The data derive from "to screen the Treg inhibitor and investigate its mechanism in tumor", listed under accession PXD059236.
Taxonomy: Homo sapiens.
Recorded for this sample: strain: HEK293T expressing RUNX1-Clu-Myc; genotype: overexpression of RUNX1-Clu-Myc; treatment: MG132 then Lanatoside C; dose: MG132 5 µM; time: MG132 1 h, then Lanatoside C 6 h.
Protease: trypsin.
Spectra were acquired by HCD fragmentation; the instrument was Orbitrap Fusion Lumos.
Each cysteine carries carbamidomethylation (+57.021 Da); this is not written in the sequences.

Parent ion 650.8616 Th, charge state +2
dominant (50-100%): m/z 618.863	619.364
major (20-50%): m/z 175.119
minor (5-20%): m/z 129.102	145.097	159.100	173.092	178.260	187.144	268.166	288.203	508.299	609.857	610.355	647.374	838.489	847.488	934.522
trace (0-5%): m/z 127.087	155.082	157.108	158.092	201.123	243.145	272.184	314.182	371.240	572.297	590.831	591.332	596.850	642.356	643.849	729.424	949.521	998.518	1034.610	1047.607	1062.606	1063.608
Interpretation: ATLSSIRHM[+15.9949]IR - probable
Calculated monoisotopic mass: 1299.7081 Da
Precursor error: +0.4 ppm
Intensity explained: 68%
Bonds covered: 4 of 10
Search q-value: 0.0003
Organism: Homo sapiens
Stretches of unproven order: A1-T2, L3-R7, H8-M9
Annotated peaks: a2 at 145.097, b2-H2O at 155.082, y1-H2O at 157.108, y1-NH3 at 158.092, b2 at 173.092, y1 at 175.119, b3-H2O at 268.166, y2 at 288.203, y3-CH4SO at 371.240, y4-CH4SO at 508.299, y4 at 572.297, parent-CH4SO 2+ at 618.863, parent-CH4SO 2+ iso1 at 619.364, b7 at 729.424, b9-CH4SO at 949.521, y8-NH3 at 998.518, b10-CH4SO at 1062.606, b10-CH4SO iso1 at 1063.608